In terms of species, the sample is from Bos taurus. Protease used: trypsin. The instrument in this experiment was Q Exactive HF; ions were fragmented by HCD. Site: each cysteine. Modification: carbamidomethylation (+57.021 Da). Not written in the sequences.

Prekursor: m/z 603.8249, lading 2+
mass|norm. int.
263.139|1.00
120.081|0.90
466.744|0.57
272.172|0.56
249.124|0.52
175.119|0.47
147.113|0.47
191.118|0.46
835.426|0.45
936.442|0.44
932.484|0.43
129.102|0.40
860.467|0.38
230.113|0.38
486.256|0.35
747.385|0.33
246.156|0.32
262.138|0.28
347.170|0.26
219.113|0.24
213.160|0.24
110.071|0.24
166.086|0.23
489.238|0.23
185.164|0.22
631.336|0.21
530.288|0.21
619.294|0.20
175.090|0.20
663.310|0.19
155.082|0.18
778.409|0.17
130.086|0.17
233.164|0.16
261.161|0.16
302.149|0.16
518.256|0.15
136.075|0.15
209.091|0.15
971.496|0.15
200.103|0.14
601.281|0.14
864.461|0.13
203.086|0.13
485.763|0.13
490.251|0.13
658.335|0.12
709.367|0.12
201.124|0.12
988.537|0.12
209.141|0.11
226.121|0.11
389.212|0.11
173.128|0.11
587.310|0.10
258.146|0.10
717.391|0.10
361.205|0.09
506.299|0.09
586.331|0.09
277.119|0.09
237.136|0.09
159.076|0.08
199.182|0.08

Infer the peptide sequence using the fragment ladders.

Precursor m/z 603.8249 at 2+ works out to 1205.635 Da neutral mass.

y ions, from the C-terminus, starting at water plus a proton (19.018):
y1 147.113: +128.095 = K
y2 262.138: +115.025 = D
y3 361.205: +99.067 = V
y4 490.251: +129.046 = E
y5 619.294: +129.043 = E
y6 747.385: +128.091 = K
y7 860.467: +113.082 = L/I
y8 988.537: +128.070 = Q
Last y ion to MH+: 218.11 = a gap consistent with A + F

b-ion series, N-terminus onward, starting at 1.007 (a proton):
b2 219.113: +218.106 = a gap consistent with A + F
b3 347.170: +128.057 = Q
b? 717.391: +370.221 = an open gap

What the steps support is [gap 218.106]QLKEEVDK; they leave the rest open. Any L could be I.

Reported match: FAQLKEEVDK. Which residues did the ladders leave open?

218.106: FA, 218.106 by calculation
Peptide mass: 1205.629 Da (calculated).

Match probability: 99%
Peak labels: y(1) 147.113, y(2) 262.138, y(3) 361.205, y(4) 490.251, y(5) 619.294, y(6) 747.385, y(7) 860.467, y(8) 988.537, y(9)^2 530.288, b(2) 219.113, b(3) 347.170, b(6) 717.391, y(1)-H2O 129.102, y(1)-NH3 130.086, y(5)-H2O 601.281, y(8)-NH3 971.496, y(8)-H2O^2 485.763, y(8)-NH3^2 486.256, a(2) 191.118, imm. F 120.081